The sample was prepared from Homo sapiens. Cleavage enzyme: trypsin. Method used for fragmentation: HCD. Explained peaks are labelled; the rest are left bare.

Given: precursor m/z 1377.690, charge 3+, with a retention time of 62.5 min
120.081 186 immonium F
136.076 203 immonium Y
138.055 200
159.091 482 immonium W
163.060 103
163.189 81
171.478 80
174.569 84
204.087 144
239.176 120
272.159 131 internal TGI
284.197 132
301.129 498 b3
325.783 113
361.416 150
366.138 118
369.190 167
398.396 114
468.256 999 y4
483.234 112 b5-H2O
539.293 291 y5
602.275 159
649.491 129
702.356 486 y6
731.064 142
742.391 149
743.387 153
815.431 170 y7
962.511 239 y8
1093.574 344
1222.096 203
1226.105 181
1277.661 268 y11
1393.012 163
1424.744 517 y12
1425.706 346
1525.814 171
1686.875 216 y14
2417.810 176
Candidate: WGGVTVQVNSAFFTGIYGM(+15.99)WNLYVFALMFLYAPSHK (highly likely, 90%)
Calculated mass: 4130.0263 Da
Intensity explained: 55%
Bonds covered: 9 of 35
Source protein: Protein wntless homolog (WLS, Q5T9L3)
Position in protein: 462-497
Neutral mass: 4130.048 Da
Order not fixed by the main ion series: W1-G3, V4-L22, Y23-V24, A26-M28, P33-K36